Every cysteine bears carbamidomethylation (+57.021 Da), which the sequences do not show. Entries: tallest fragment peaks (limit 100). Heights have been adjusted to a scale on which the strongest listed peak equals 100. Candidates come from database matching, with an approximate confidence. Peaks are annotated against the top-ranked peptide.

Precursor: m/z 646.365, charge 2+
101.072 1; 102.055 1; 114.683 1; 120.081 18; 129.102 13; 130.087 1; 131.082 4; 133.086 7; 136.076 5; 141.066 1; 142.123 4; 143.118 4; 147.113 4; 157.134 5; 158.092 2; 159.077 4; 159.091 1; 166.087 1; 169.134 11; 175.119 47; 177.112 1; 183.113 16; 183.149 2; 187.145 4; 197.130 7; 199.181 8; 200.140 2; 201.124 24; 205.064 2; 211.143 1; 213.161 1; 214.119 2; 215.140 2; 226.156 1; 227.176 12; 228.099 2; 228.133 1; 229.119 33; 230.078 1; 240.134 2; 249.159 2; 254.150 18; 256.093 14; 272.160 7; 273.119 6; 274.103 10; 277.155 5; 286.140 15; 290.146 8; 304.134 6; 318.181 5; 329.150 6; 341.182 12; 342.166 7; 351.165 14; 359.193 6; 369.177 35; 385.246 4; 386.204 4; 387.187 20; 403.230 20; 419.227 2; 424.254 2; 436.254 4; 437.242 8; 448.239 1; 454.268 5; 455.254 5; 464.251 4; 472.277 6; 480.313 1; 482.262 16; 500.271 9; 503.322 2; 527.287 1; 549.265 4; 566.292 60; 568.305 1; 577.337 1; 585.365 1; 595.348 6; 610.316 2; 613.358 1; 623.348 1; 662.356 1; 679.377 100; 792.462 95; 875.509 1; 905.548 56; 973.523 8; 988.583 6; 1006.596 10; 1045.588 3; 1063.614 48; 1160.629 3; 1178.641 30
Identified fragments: y1 +R 175.12, y2 +D 290.15, y3 +I 403.23, y4 +Y 566.29, y5 +L 679.38, y6 +L 792.46, y7 +L 905.55, y8 +T 1006.60, y9 +G 1063.61, y10 +D 1178.64, b2 +LD 229.12, b3 +G 286.14, b4 +T 387.19, b5 +L 500.27, b6 +L 613.36, y1-NH3 158.09, y2-NH3 273.12, y3-NH3 386.20, y4-NH3 549.27, y5-NH3 662.36, y8-H2O 988.58, y10-H2O 1160.63, b4-H2O 369.18, b5-H2O 482.26, b6-H2O 595.35, a2 201.12, a4 359.19, a5 472.28, a6 585.37, int GT-CO 131.08, int GT-H2O 141.07, int GT 159.08, int TL-CO 187.15, int TL-H2O 197.13, int LL-CO 199.18, int TL 215.14, int LL 227.18, int LY-CO 249.16, int GTL-H2O 254.15, int DGT-H2O 256.09, int GTL 272.16, int DGT 274.10, int LY 277.16, int GTLL 385.25, int LLLY 503.32, imm Y 136.08
Possible peptides:
1. LDGTLLLYIDR (confidence 0.99)
Elemental formula: C59H98N14O18
Intensity explained: 79%
Cleavages seen: 10 of 10
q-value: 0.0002
Stretches of unproven order: none

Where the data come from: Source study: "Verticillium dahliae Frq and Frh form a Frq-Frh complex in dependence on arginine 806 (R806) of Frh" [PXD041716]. The material is from Verticillium dahliae JR2. The digest was prepared with trypsin. Mass spectrometer used: Q Exactive HF. Fragment m/z values are singly charged equivalents where a charge could be assigned, and as recorded otherwise.